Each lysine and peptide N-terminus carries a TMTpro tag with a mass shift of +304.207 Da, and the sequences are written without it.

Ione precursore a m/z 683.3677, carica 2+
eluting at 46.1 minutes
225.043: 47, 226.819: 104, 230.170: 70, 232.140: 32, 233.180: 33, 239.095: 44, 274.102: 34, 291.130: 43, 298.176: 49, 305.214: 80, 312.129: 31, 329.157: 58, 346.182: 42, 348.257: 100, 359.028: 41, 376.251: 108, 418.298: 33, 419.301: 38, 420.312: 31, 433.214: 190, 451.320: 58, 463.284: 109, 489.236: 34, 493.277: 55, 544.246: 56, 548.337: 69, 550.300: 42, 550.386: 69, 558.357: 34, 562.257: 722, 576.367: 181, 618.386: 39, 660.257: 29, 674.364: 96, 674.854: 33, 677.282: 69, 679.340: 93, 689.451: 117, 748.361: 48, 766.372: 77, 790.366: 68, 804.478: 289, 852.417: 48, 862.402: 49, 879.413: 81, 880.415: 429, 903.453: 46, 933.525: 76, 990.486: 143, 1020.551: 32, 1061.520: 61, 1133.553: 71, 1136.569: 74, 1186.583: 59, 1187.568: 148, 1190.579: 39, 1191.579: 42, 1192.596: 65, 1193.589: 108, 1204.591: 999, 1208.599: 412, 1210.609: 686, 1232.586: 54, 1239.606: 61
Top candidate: ASIIDESNGR, 0.99
Formula: C50[13C]7H97N15[15N]2O21
Monoisotopic mass: 1364.7220 Da
Mass error: -0.9 ppm
Observed mass: 1364.721 Da
Peak labels:
* 232.140 = y2+
* 305.214 = tag ion
* 329.157 = y3-NH3+
* 346.182 = y3+
* 348.257 = a1+
* 376.251 = b1+
* 433.214 = y4+
* 463.284 = b2+
* 544.246 = y5-H2O+
* 558.357 = b3-H2O+
* 562.257 = y5+
* 576.367 = b3+
* 660.257 = y6-NH3+
* 674.364 = parent-H2O++
* 674.854 = parent-NH3++
* 677.282 = y6+
* 689.451 = b4+
* 790.366 = y7+
* 804.478 = b5+
* 903.453 = y8+
* 933.525 = b6+
* 990.486 = y9+
* 1020.551 = b7+

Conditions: The digesting enzyme was trypsin. Instrument of acquisition: Orbitrap Fusion Lumos.